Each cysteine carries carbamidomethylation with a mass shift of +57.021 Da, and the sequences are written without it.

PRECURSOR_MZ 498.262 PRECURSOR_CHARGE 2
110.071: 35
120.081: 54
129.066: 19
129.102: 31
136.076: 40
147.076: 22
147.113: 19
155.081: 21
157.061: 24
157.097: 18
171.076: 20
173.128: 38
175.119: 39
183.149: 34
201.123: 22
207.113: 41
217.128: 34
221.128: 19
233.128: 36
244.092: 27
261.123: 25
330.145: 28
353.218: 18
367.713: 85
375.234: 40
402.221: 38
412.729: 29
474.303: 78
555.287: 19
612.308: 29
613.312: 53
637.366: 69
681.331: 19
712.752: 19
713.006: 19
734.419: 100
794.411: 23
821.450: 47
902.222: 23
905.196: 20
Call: SSSPYVLSR - high
Modifications: none
Matched intensity: 53%
Species: Phaffia rhodozyma
Precursor neutral mass: 994.509 Da
Residues the ladder does not order: L7-S8
Peak labels: 734.419 y6, 367.713 y6^2+, 474.303 y4, 637.366 y5, 821.450 y7, 136.076 imm Y, 375.234 y3, 175.119 y1, 173.128 internal LS-CO, 402.221 y7-H2O^2+, 233.128 internal PY-CO, 244.092 b3-H2O, 261.123 internal PY, 157.061 b2-H2O, 201.123 internal LS, 147.076 a2

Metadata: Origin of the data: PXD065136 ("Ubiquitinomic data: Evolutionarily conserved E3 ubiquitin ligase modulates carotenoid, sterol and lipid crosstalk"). The sample derives from Phaffia rhodozyma. Sample conditions: strain: CBS 6938; material: cells; time: 12 h culture; extract: K-ε-GG ubiquitin remnant peptide enrichment. Protein digestion was performed with trypsin. The mass spectrometer used was Q Exactive HF-X, with HCD as the fragmentation method.